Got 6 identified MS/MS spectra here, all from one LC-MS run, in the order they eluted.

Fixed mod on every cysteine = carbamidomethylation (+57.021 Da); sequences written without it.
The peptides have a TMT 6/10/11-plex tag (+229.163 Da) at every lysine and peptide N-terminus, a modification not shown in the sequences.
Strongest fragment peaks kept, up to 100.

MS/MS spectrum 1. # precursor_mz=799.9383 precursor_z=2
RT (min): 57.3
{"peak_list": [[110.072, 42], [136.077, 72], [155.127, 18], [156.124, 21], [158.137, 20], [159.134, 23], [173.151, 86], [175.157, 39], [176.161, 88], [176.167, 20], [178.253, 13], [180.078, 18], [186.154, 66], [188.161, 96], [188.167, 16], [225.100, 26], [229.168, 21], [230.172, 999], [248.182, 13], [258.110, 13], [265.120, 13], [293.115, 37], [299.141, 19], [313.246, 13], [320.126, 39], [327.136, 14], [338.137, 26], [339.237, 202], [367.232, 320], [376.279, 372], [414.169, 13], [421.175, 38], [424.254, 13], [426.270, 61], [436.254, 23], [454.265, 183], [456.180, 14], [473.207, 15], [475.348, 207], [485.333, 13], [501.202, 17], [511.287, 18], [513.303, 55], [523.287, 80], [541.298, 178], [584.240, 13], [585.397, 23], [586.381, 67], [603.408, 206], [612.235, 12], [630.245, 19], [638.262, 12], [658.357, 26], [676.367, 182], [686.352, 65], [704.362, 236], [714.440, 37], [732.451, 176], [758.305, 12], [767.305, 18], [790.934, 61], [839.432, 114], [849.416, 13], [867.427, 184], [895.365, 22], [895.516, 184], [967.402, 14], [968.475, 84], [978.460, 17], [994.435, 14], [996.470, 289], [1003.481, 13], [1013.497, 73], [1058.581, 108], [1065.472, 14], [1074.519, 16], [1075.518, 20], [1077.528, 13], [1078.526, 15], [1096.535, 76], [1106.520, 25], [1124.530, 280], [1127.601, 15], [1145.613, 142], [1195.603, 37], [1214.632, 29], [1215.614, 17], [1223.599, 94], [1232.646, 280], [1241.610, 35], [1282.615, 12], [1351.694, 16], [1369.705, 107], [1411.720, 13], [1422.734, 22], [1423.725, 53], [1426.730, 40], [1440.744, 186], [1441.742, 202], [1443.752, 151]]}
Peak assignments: y1 +K = 376.279, y2 +V = 475.348, y3 +Q = 603.408, y4 +E = 732.451, y5 +Y = 895.516, y6 +Y = 1058.581, y7 +S = 1145.613, y8 +S = 1232.646, b1 +H = 367.232, b2 +S = 454.265, b3 +S = 541.298, b4 +Y = 704.362, b5 +Y = 867.427, b6 +E = 996.470, b7 +Q = 1124.530, b8 +V = 1223.599, y3-H2O = 585.397, y3-NH3 = 586.381, y4-H2O = 714.440, y7-H2O = 1127.601, y8-H2O = 1214.632, y8-NH3 = 1215.614, b2-H2O = 436.254, b3-H2O = 523.287, b4-H2O = 686.352, b5-H2O = 849.416, b6-H2O = 978.460, b7-H2O = 1106.520, a1 = 339.237, a2 = 426.270, a3 = 513.303, a4 = 676.367, a5 = 839.432, a6 = 968.475, a7 = 1096.535, a8 = 1195.603, precursor-H2O²⁺ = 790.934, internal EQ = 258.110, internal YE-CO = 265.120, internal YE = 293.115, internal YY-CO = 299.141, internal SSY-H2O = 320.126, internal YY = 327.136, internal SSY = 338.137, internal SYY = 414.169, internal YEQ = 421.175, internal YYE = 456.180, internal SSYY = 501.202, internal YYEQ = 584.240, immonium H = 110.072, immonium Y = 136.077, tag ion = 230.172
Ranking:
1) HSSYYEQVK (secure)
Modifications: only the fixed ones
Elemental formula: C67[13C]8H113N15[15N]2O21
Mass error: +7.2 ppm
Matched intensity: 77%
Protein's organism: Desulfitobacterium hafniense
Residues whose order the peaks leave open: none

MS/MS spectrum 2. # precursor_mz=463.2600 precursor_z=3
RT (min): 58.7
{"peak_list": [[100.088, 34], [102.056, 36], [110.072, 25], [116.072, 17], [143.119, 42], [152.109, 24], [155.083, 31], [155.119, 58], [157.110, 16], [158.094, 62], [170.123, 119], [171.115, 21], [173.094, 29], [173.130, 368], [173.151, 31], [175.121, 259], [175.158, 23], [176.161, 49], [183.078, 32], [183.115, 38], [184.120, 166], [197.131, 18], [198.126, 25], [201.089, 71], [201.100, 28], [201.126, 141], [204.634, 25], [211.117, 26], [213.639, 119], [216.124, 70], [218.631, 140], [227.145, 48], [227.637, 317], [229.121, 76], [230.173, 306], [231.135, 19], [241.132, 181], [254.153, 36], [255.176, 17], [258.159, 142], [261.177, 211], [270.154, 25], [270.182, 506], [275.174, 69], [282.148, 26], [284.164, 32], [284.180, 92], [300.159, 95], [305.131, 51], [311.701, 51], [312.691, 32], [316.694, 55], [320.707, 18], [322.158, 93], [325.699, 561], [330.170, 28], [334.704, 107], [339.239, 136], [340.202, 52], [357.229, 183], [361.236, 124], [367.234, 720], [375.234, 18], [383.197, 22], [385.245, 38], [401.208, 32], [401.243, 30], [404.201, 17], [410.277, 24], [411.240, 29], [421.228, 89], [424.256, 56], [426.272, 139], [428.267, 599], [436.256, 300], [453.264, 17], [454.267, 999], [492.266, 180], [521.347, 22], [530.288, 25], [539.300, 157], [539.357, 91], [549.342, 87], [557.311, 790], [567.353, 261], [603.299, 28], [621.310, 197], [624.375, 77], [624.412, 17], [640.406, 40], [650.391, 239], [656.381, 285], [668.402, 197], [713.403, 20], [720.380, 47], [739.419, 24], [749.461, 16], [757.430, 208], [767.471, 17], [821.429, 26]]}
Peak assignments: y1 +R = 175.121, y2 +M(ox) = 322.158, y3 +V = 421.228, y3²⁺ = 211.117, y4 +A = 492.266, y5 +E = 621.310, y6 +V = 720.380, y7 +T = 821.429, b1 +H = 367.234, b1²⁺ = 184.120, b2 +S = 454.267, b2²⁺ = 227.637, b3 +L = 567.353, b3²⁺ = 284.180, b4 +T = 668.402, b4²⁺ = 334.704, b5 +V = 767.471, y1-H2O = 157.110, y1-NH3 = 158.094, y2-CH4SO = 258.159, y2-NH3 = 305.131, y3-CH4SO = 357.229, y3-NH3 = 404.201, y4-CH4SO = 428.267, y5-CH4SO = 557.311, y5-H2O = 603.299, y6-CH4SO = 656.381, y7-CH4SO = 757.430, b2-H2O = 436.256, b2-H2O²⁺ = 218.631, b3-H2O = 549.342, b3-H2O²⁺ = 275.174, b4-H2O = 650.391, b4-H2O²⁺ = 325.699, b5-H2O = 749.461, b5-H2O²⁺ = 375.234, a1 = 339.239, a2 = 426.272, a3 = 539.357, a4 = 640.406, internal AV-CO = 143.119, internal AV = 171.115, internal EA-CO = 173.094, internal SL-CO = 173.130, internal EA-H2O = 183.078, internal SL-H2O = 183.115, internal EA = 201.089, internal SL = 201.126, internal VE = 229.121, internal VEA-H2O = 282.148, internal VEA = 300.159, internal TVE = 330.170, internal TVEA = 401.208, internal SLTV = 401.243, immonium E = 102.056, immonium H = 110.072, tag ion = 230.173
Ranking:
1) HSLTVEAVM(ox)R (secure)
Modifications: oxidation on M9
Elemental formula: C56[13C]4H103N16[15N]O18S
Mass error: +6.4 ppm
Matched intensity: 78%
Protein's organism: Desulfitobacterium hafniense
Residues whose order the peaks leave open: none

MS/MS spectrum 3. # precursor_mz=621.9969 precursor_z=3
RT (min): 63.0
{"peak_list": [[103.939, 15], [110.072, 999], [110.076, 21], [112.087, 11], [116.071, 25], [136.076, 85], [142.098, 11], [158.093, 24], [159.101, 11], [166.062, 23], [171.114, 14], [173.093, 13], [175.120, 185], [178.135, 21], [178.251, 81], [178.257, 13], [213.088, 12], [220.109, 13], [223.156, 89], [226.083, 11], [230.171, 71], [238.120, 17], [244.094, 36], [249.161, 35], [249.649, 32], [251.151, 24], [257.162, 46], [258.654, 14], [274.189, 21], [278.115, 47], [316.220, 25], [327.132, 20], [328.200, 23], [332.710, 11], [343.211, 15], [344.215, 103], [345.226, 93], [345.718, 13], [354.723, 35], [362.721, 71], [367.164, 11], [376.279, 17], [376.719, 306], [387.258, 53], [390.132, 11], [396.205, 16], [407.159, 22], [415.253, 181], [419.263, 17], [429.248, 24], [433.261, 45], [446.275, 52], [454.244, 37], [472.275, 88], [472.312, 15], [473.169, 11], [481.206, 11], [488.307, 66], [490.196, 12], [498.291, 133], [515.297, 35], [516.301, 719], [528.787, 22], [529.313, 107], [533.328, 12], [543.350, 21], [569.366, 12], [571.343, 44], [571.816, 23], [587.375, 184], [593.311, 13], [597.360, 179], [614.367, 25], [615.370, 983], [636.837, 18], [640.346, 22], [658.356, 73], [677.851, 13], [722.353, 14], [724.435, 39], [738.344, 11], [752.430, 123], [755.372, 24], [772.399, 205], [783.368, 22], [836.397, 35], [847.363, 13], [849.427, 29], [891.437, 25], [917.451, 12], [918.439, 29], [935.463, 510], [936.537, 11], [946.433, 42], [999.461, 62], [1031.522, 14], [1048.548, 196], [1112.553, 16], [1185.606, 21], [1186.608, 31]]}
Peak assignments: y1 +R = 175.120, y2 +V = 274.189, y3 +A = 345.226, y4 +T = 446.275, y5 +M(ox) = 593.311, y6 +E = 722.353, y7 +N = 836.397, y8 +Y = 999.461, y9 +I = 1112.553, b1 +N = 344.215, b2 +A = 415.253, b3 +T = 516.301, b4 +V = 615.370, b5 +H = 752.430, b5²⁺ = 376.719, b6²⁺ +I = 433.261, b8²⁺ +YN = 571.816, y1-NH3 = 158.093, y2-NH3 = 257.162, y3-NH3 = 328.200, y4-NH3 = 429.248, y5-CH4SO = 529.313, y6-CH4SO = 658.356, y7-CH4SO = 772.399, y8-CH4SO = 935.463, y9-CH4SO = 1048.548, y10-CH4SO = 1185.606, b3-H2O = 498.291, b4-H2O = 597.360, a1 = 316.220, a2 = 387.258, a3 = 488.307, a4 = 587.375, a5 = 724.435, internal AV = 171.114, internal AT = 173.093, internal HI-CO = 223.156, internal NE-H2O = 226.083, internal NE = 244.094, internal HI = 251.151, internal YN = 278.115, internal YNE = 407.159, immonium H = 110.072, immonium R-NH3 = 112.087, immonium Y = 136.076, tag ion = 230.171, y10-CH4SO isotope = 1186.608
Ranking:
1) NATVHIYNEM(ox)TAVR (secure)
Modifications: oxidation on M10
Elemental formula: C77[13C]4H131N22[15N]O25S
Mass error: +9.5 ppm
Matched intensity: 84%
Protein's organism: Desulfitobacterium hafniense
Residues whose order the peaks leave open: none

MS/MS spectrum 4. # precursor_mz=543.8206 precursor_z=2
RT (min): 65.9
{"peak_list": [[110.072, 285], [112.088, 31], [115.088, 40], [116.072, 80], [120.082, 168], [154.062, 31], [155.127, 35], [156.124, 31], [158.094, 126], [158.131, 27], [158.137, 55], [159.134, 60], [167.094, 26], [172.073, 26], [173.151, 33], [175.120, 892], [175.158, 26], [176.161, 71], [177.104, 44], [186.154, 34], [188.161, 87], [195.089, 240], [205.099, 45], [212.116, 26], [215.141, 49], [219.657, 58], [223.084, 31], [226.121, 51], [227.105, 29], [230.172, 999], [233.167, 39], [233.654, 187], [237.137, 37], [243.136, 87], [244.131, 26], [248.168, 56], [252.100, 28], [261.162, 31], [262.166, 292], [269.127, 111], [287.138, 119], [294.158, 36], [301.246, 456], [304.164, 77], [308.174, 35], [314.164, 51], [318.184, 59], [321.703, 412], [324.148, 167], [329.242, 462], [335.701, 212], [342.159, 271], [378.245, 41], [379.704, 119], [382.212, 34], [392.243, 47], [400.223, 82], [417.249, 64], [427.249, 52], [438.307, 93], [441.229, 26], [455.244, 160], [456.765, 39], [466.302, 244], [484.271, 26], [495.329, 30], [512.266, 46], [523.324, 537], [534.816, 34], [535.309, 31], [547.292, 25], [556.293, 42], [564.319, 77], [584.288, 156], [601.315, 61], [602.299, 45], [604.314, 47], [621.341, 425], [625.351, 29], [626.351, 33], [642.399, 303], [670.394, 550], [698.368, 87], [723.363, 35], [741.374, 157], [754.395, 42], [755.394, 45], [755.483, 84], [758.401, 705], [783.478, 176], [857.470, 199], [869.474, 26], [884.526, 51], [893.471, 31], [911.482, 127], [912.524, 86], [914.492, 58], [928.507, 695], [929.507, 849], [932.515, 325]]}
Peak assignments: y1 +R = 175.120, y2 +E = 304.164, y3 +L = 417.249, y4 +F = 564.319, y5 +G = 621.341, y6 +H = 758.401, y6²⁺ = 379.704, b1 +V = 329.242, b2 +H = 466.302, b3 +G = 523.324, b4 +F = 670.394, b4²⁺ = 335.701, b5 +L = 783.478, b5²⁺ = 392.243, b6 +E = 912.524, b6²⁺ = 456.765, y1-NH3 = 158.094, y2-NH3 = 287.138, y3-NH3 = 400.223, y4-NH3 = 547.292, y5-NH3 = 604.314, y6-NH3 = 741.374, a1 = 301.246, a2 = 438.307, a3 = 495.329, a4 = 642.399, a5 = 755.483, a6 = 884.526, precursor-H2O²⁺ = 534.816, precursor-NH3²⁺ = 535.309, internal HG-CO = 167.094, internal GF-CO = 177.104, internal HG = 195.089, internal GF = 205.099, internal LE-CO = 215.141, internal FL-CO = 233.167, internal LE = 243.136, internal FL = 261.162, internal GFL = 318.184, internal HGF = 342.159, internal HGFL = 455.244, immonium H = 110.072, immonium R-NH3 = 112.088, immonium F = 120.082, tag ion = 230.172
Ranking:
1) VHGFLER (secure)
Modifications: only the fixed ones
Elemental formula: C47[13C]4H80N13[15N]O12
Mass error: +7.5 ppm
Matched intensity: 62%
Protein's organism: Desulfitobacterium hafniense
Residues whose order the peaks leave open: none

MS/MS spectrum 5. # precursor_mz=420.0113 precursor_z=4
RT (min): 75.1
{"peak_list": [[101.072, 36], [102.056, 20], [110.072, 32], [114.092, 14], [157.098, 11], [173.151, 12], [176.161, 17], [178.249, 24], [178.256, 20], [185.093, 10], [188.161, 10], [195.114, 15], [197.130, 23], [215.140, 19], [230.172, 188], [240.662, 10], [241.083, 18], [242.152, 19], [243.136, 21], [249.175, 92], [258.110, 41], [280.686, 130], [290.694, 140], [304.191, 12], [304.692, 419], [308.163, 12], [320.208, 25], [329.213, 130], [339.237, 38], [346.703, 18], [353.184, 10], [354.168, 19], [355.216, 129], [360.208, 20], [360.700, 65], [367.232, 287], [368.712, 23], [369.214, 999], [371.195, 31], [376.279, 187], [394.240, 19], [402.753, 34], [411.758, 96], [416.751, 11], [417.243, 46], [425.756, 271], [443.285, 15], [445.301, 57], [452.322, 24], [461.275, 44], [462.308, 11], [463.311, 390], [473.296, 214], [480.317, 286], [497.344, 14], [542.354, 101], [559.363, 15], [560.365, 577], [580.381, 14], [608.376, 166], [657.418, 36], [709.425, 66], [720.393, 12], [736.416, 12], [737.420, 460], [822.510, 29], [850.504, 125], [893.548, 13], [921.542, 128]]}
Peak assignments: y1 +K = 376.279, y2 +S = 463.311, y3 +P = 560.365, y3²⁺ = 280.686, y4 +P = 657.418, y4²⁺ = 329.213, b1 +H = 367.232, b2 +L = 480.317, b2²⁺ = 240.662, b3 +Q = 608.376, b3²⁺ = 304.692, b4 +E = 737.420, b4²⁺ = 369.214, b5 +L = 850.504, b5²⁺ = 425.756, b6 +A = 921.542, b6²⁺ = 461.275, y2-H2O = 445.301, y3-H2O = 542.354, y4-H2O²⁺ = 320.208, b2-H2O = 462.308, b4-NH3 = 720.393, b4-H2O²⁺ = 360.208, b4-NH3²⁺ = 360.700, b5-H2O²⁺ = 416.751, b5-NH3²⁺ = 417.243, a1 = 339.237, a2 = 452.322, a3 = 580.381, a4 = 709.425, a5 = 822.510, a6 = 893.548, internal PS-CO = 157.098, internal PS = 185.093, internal PP = 195.114, internal VP = 197.130, internal EL-CO = 215.140, internal LQ = 242.152, internal EL = 243.136, internal QE = 258.110, internal LQE-H2O = 353.184, internal LQE = 371.195, immonium Q = 101.072, immonium E = 102.056, immonium H = 110.072, tag ion = 230.172
Ranking:
1) HLQELAVPPSK (secure)
Modifications: only the fixed ones
Elemental formula: C71[13C]8H131N17[15N]2O20
Mass error: +8.0 ppm
Matched intensity: 85%
Protein's organism: Desulfitobacterium hafniense
Residues whose order the peaks leave open: none

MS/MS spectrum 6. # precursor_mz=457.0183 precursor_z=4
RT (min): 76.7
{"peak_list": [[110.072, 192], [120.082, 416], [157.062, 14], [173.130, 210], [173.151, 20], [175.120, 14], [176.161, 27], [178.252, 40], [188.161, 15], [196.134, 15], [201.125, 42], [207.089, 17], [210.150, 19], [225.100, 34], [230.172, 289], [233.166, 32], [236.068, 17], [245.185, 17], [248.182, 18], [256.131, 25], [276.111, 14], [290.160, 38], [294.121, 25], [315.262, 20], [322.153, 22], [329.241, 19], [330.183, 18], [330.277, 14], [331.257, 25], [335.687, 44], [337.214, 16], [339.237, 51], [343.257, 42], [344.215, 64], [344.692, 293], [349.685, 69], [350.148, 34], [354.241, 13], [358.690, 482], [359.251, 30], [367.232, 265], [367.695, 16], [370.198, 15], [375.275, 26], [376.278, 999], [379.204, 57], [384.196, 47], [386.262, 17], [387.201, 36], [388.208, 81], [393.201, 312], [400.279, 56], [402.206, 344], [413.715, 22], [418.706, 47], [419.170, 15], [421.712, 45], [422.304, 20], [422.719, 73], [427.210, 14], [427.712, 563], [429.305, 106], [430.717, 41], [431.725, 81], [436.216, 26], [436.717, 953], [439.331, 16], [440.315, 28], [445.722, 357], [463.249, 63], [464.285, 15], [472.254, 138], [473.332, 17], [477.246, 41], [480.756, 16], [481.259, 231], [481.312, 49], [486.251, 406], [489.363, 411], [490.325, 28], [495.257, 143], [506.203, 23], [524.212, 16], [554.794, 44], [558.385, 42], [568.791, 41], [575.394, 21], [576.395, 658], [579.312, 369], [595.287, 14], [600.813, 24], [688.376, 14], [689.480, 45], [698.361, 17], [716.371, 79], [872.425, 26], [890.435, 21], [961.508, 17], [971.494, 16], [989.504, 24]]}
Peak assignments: y1 +K = 376.278, y2 +L = 489.363, y2²⁺ = 245.185, y3 +S = 576.395, y4 +I = 689.480, b1 +H = 367.232, b2 +P = 464.285, b3 +D = 579.312, b3²⁺ = 290.160, b4 +H = 716.371, b4²⁺ = 358.690, b5²⁺ +S = 402.206, b6 +S = 890.435, b6²⁺ = 445.722, b7 +V = 989.504, b7²⁺ = 495.257, b8²⁺ +F = 568.791, y1-NH3 = 359.251, y3-H2O = 558.385, b4-H2O = 698.361, b4-H2O²⁺ = 349.685, b5-H2O²⁺ = 393.201, b6-H2O = 872.425, b6-H2O²⁺ = 436.717, b7-H2O = 971.494, b7-H2O²⁺ = 486.251, a1 = 339.237, a4 = 688.376, a7 = 961.508, internal IS-CO = 173.130, internal IS = 201.125, internal HS-H2O = 207.089, internal HS = 225.100, internal PDH = 350.148, internal PDHSS = 524.212, immonium H = 110.072, immonium F = 120.082, tag ion = 230.172
Ranking:
1) HPDHSSVFISLK (secure)
Modifications: only the fixed ones
Elemental formula: C78[13C]8H135N19[15N]2O22
Mass error: +7.7 ppm
Matched intensity: 71%
Protein's organism: Desulfitobacterium hafniense
Residues whose order the peaks leave open: none

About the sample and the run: The sample comes from Desulfitobacterium hafniense DCB-2. Sample details: strain: DCB-2; material: cells; extract: OFF-Gel peptide fraction; fraction: 09. Protease: trypsin. Mass spectrometer: Orbitrap Fusion Lumos. Fragmentation method: HCD.